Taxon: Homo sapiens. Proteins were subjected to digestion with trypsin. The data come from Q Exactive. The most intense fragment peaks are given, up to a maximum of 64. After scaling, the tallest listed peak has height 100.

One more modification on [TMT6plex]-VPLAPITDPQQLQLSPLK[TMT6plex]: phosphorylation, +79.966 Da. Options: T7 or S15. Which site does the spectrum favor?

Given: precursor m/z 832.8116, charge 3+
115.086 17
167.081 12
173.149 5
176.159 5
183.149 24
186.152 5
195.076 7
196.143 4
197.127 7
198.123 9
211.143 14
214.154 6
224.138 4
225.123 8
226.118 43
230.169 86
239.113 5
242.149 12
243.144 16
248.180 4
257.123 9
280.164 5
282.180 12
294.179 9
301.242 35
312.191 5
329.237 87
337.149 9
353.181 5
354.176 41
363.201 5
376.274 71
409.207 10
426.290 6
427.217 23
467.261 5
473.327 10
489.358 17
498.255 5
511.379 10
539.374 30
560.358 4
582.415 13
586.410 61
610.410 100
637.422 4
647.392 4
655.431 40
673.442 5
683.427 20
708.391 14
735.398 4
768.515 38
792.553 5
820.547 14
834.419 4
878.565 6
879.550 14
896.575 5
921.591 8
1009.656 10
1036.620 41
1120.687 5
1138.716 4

The site is S15, and the peptide is written [TMT6plex]-VPLAPITDPQQLQLS[Phospho]PLK[TMT6plex]. S15 accounts for b7 at 921.591 and b8 at 1036.620, which T7 cannot do.

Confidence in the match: 99%
Peak identities: internal-PL-28 183.149, internal-PQ-28 198.123, internal-PL 211.143, internal-QL-28 214.154, internal-PQ 226.118, tag ion 230.169, internal-QL 242.149, internal-QQ 257.123, internal-PLA 282.180, internal-PIT-18 294.179, a1 301.242, internal-PIT 312.191, b1 329.237, internal-PQQ 354.176, y1 376.274, b2 426.290, internal-PITD 427.217, internal-PQQL 467.261, y2 489.358, a3 511.379, b3 539.374, a4 582.415, y3 586.410, b4 610.410, y4-98 655.431, y4-18 735.398, y5-98 768.515, a6 792.553, b6 820.547, y6-98 896.575, b7 921.591, y7-98 1009.656, b8 1036.620